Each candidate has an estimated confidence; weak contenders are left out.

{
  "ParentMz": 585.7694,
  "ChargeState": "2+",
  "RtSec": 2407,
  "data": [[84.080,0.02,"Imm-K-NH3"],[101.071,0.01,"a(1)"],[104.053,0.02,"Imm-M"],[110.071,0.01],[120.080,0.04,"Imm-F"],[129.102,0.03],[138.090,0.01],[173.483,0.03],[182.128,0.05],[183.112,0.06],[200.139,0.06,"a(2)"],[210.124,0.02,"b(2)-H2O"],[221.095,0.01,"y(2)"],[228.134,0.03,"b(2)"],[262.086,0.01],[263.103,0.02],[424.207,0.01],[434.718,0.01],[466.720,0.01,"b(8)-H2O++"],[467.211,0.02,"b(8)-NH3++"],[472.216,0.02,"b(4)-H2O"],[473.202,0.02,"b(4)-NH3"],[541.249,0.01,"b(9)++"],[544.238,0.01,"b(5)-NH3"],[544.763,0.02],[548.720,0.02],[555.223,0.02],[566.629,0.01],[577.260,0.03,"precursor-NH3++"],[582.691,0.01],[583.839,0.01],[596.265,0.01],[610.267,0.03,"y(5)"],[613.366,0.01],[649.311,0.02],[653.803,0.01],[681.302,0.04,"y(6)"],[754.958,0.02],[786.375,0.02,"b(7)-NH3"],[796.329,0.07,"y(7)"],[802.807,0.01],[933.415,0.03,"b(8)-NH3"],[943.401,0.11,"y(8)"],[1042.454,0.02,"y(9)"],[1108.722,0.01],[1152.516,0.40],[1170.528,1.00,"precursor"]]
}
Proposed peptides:
  QVFDAKNM(ox)MA 99%
Formula: C49H79N13O16S2
Monoisotopic mass: 1169.5209 Da
Organism: Homo sapiens
Neutral mass: 1169.524 Da
Order not fixed by the main ion series: K6-M8

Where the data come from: Sample organism: Homo sapiens. Sample conditions: run type: fraction series; strain: SK-N-MC expressing HLA-A*02:01; material: cells; health: Ewing sarcoma; treatment: untreated; extract: HLA class I peptides (bb7.2 immunoprecipitation); fraction: 9. The experiment did not involve protease digestion of the sample. MS used: Orbitrap Fusion.